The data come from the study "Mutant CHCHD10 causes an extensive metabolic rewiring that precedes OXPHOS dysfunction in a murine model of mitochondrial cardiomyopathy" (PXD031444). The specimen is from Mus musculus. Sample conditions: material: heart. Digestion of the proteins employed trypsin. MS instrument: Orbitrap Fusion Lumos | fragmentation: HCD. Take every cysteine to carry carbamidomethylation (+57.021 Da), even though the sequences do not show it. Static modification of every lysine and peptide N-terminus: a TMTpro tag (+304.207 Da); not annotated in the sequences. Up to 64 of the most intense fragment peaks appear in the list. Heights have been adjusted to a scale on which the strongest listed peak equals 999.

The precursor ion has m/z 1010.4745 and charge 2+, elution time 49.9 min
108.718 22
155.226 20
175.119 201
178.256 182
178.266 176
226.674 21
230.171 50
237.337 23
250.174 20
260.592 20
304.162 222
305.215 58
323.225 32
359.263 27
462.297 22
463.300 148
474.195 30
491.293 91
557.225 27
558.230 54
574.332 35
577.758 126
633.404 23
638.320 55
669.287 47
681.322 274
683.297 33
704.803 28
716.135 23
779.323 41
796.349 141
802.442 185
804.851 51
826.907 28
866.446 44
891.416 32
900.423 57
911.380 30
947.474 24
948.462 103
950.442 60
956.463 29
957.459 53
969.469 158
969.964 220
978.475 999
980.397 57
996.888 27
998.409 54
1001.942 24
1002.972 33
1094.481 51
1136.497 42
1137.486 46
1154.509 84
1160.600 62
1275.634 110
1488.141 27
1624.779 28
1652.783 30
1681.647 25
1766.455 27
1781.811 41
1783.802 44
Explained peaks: 175.119 is y1, 304.162 is y2, 305.215 is cleaved tag, 463.300 is a1, 474.195 is int. DSRD, 491.293 is b1, 574.332 is b2-CH4SO, 577.758 is y9++, 681.322 is y5, 683.297 is y11-NH3++, 779.323 is y6-NH3, 796.349 is y6, 802.442 is b4-CH4SO, 866.446 is b4, 911.380 is y7, 978.475 is p-CH4SO++, 1136.497 is y9-H2O, 1137.486 is y9-NH3, 1154.509 is y9, 1160.600 is b7-CH4SO, 1275.634 is b8-CH4SO, 1652.783 is b11-CH4SO
Best candidate: WM[+15.9949]IDSRDDFTEER (prob. 99%)
Mods: oxidation on M2; Cleavages seen: 7 of 12; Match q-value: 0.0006; From protein: Succinate dehydrogenase [ubiquinone] iron-sulfur subunit, mitochondrial (Sdhb, Q9CQA3); Residues: 220-232; Species: Mus musculus; Measured neutral mass: 2018.934 Da; Residues whose order the peaks leave open: M2-D4, S5-R6, F9-E11